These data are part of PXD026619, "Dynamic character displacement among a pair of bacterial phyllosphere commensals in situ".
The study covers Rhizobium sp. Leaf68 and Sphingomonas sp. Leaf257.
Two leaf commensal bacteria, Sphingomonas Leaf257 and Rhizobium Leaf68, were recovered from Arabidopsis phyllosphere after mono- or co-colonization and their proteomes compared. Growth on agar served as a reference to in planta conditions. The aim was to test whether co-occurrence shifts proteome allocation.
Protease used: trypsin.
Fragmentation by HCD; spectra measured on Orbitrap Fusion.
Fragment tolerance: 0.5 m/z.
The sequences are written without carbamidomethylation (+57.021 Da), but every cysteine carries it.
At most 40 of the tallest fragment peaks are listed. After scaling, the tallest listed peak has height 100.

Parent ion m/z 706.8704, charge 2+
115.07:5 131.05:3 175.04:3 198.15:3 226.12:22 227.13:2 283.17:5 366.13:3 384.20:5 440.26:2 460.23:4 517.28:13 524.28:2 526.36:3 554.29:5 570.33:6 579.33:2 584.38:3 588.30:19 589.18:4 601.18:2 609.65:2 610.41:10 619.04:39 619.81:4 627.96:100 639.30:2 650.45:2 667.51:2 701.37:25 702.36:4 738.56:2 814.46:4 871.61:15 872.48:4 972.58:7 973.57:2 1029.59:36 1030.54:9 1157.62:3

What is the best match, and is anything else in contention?
SAPQGTGIIAGGPMR, almost certain, 99%

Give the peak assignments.
131.05 is a2 | 175.04 is y1 | 366.13 is b4-18 | 384.20 is b4 | 460.23 is y4 | 517.28 is y5 | 524.28 is b6-18 | 579.33 is y12^2 | 588.30 is y6 | 589.18 is y6 13C | 619.04 is y13-18^2 | 627.96 is y13^2 | 701.37 is y7 | 702.36 is y7 13C | 814.46 is y8 | 871.61 is y9 | 872.48 is y9 13C | 972.58 is y10 | 973.57 is y10 13C | 1029.59 is y11 | 1030.54 is y11 13C | 1157.62 is y12

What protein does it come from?
Small ribosomal subunit protein uS5 (rpsE, A0A147IT78, Sphingomonas sanguinis), residues 152 to 166 (other genes whose proteins hold it: 2).